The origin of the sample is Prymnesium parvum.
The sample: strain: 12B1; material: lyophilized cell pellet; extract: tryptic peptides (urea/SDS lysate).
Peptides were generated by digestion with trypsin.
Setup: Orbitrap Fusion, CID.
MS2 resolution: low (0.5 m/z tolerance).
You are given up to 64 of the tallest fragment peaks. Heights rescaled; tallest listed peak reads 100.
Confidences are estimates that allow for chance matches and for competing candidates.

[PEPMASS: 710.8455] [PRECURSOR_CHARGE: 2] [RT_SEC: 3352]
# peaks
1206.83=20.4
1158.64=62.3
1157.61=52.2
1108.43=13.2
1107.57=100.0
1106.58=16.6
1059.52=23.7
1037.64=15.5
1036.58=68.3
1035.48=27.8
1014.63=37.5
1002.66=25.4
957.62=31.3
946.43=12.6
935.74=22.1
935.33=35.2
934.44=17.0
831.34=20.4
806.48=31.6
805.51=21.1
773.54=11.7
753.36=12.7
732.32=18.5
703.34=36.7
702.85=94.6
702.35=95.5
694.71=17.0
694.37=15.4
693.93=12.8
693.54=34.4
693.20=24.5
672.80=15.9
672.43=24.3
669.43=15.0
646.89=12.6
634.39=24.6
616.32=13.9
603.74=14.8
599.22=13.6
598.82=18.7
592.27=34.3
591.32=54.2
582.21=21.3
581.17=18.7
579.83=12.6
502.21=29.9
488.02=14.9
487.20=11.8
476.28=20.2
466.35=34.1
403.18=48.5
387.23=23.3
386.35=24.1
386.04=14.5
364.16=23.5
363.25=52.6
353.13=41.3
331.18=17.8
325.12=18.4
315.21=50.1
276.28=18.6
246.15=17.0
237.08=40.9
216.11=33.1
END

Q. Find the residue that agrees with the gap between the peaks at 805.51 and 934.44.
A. Peak-to-peak difference 128.93; matches glutamate (E), residue mass 129.04.

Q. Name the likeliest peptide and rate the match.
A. TNVATEDVDLSTR
Estimated confidence: high

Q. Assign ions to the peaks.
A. b2 = 216.11; y2 = 276.28; b3 = 315.21; y3 = 363.25; b4 = 386.35; y7++ = 403.18; y4 = 476.28; b5 = 487.20; y5 = 591.32; b6-NH3 = 599.22; b6 = 616.32; y7 = 805.51; y8 = 934.44; y9 = 1035.48; y10 = 1106.58

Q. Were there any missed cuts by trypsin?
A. No missed cleavages.

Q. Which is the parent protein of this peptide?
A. Ceramide glucosyltransferase (AB1Y20_020875, A0AB34JWH2), residues 291 to 303.

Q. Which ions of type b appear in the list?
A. b2, b3, b4, b5 and b6.

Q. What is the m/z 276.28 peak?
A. The signal at m/z 276.28 is annotated y2: the last 2 residues (TR), charge 1+.